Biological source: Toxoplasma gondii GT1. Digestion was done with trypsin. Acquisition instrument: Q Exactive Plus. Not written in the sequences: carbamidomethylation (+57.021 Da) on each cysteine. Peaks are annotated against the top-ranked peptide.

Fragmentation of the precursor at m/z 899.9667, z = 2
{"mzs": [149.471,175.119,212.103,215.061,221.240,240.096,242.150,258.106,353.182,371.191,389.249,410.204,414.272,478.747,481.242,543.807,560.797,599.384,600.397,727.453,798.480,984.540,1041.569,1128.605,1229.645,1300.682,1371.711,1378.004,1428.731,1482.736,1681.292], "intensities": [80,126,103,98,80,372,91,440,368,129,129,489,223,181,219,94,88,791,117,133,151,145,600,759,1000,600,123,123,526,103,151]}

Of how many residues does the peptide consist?
Length: 18 residues.

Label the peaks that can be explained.
y1+ at 175.119 | y3+ at 389.249 | y5+ at 599.384 | y6+ at 727.453 | y7+ at 798.480 | y9+ at 984.540 | y10+ at 1041.569 | y11+ at 1128.605 | y12+ at 1229.645 | y13+ at 1300.682 | y14+ at 1371.711 | y15+ at 1428.731 | b2+ at 258.106 | b3+ at 371.191 | b2-H2O+ at 240.096 | b3-H2O+ at 353.182 | b4-H2O+ at 410.204 | b5-H2O+ at 481.242 | internal QL at 242.150

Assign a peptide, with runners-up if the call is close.
EQLGAATSGGEAQPLTLR
Chance of being right: 99%
Competing matches: nothing close

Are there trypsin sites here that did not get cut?
No missed cleavages.